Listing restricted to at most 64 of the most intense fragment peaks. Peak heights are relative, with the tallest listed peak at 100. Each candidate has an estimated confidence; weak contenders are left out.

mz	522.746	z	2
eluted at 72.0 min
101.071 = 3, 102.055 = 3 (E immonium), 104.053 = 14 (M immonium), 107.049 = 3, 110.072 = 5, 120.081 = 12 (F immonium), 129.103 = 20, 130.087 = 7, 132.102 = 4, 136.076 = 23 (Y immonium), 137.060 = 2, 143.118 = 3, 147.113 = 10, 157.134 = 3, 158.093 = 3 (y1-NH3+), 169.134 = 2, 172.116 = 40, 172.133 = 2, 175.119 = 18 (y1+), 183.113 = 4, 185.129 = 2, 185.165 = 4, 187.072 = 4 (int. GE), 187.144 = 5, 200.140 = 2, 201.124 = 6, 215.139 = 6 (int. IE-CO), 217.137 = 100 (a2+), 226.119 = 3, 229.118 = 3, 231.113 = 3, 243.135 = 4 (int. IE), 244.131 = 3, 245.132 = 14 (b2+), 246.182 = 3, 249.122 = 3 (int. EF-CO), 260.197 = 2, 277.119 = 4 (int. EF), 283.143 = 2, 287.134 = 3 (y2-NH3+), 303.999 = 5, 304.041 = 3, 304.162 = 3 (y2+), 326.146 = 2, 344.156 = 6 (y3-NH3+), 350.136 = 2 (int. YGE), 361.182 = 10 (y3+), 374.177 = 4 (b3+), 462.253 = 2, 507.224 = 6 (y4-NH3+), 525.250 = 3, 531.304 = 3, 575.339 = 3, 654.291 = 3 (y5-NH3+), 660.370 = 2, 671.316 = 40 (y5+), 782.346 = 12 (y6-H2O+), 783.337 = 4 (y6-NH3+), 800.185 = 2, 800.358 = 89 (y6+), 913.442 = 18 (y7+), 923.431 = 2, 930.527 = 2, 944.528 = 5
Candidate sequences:
1) MIEFYGER	99%
Modifications: none; Elemental formula: C47H69N11O14S; Monoisotopic mass: 1043.4746 Da; Matched intensity: 69%; Cleavages seen: 6 of 7

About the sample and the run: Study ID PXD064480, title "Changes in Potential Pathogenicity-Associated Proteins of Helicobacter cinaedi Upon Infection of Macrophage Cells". The material is from Helicobacter cinaedi CCUG 18818 = ATCC BAA-847. Digestion of the proteins employed trypsin. Data were collected on Q Exactive HF.